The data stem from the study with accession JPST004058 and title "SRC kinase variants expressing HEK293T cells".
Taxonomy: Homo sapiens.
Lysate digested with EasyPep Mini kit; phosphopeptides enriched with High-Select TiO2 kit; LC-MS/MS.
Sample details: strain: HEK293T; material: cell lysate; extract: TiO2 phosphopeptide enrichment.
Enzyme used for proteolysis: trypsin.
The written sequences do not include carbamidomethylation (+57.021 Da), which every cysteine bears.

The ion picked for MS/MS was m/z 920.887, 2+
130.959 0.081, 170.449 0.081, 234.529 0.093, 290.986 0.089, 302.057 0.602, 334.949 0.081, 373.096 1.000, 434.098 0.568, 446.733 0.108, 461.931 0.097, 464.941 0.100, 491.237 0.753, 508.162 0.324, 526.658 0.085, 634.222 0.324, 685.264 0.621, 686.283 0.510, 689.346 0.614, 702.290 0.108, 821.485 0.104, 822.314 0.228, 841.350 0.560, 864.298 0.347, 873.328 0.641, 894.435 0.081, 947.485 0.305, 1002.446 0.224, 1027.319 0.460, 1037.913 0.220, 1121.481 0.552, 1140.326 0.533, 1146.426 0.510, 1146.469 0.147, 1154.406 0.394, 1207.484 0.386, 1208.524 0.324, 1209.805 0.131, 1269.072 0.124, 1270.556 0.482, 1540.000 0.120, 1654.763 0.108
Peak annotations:
| m/z | ion |
|---|---|
| 491.237 | y5 |
| 1270.556 | y12 |
| 685.264 | b5 |
| 841.350 | b7 +GV |
Peptide: VVY(ph)ENGVFMCAEGTGK (0.90)
Chemical formula: C76H118N19O28PS2
Monoisotopic mass: 1839.7573 Da
Organism: Homo sapiens